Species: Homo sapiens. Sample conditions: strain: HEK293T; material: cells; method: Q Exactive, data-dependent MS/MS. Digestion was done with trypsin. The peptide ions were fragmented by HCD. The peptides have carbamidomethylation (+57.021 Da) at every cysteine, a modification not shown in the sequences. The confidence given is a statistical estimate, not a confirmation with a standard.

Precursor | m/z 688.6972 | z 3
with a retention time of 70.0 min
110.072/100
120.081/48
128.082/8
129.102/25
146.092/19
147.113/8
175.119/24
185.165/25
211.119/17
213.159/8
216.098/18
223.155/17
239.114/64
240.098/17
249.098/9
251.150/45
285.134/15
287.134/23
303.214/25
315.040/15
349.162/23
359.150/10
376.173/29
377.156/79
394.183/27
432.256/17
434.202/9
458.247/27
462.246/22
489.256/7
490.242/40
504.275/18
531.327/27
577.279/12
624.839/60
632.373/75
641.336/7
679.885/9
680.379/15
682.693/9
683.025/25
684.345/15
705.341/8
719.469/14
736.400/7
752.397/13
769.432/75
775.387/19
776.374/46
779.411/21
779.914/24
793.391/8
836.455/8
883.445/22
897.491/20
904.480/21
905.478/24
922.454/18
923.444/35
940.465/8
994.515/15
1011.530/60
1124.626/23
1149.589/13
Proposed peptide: QQHLSQAFINQHTVERK [99%]
Modified residues: none
Chemical formula: C89H142N30O27
Calculated monoisotopic mass: 2063.0661 Da
Precursor error: +1.8 ppm
Backbone bonds with an ion: 13 of 16
From protein: Zinc finger CCCH domain-containing protein 8 (ZC3H8, Q8N5P1)
Protein positions: 176-192
Species: Homo sapiens
Precursor neutral mass: 2063.070 Da
Order not fixed by the main ion series: S5-A7
Fragment annotation:
| m/z | ion |
|---|---|
| 147.113 | y1+ |
| 303.214 | y2+ |
| 432.256 | y3+ |
| 531.327 | y4+ |
| 632.373 | y5+ |
| 769.432 | y6+ |
| 897.491 | y7+ |
| 1011.530 | y8+ |
| 1124.626 | y9+ |
| 779.411 | y13++ |
| 904.480 | y15++ |
| 394.183 | b3+ |
| 793.391 | b7+ |
| 940.465 | b8+ |
| 129.102 | y1-H2O+ |
| 994.515 | y8-NH3+ |
| 239.114 | b2-H2O+ |
| 240.098 | b2-NH3+ |
| 376.173 | b3-H2O+ |
| 377.156 | b3-NH3+ |
| 489.256 | b4-H2O+ |
| 490.242 | b4-NH3+ |
| 577.279 | b5-NH3+ |
| 775.387 | b7-H2O+ |
| 776.374 | b7-NH3+ |
| 922.454 | b8-H2O+ |
| 923.444 | b8-NH3+ |
| 1149.589 | b10-H2O+ |
| 682.693 | parent-H2O+++ |
| 683.025 | parent-NH3+++ |
| 216.098 | internal SQ |
| 223.155 | internal HL-CO |
| 251.150 | internal HL |
| 287.134 | internal SQA |
| 434.202 | internal SQAF |
| 110.072 | Imm-H |
| 120.081 | Imm-F |
| 779.914 | y13++ M+1 |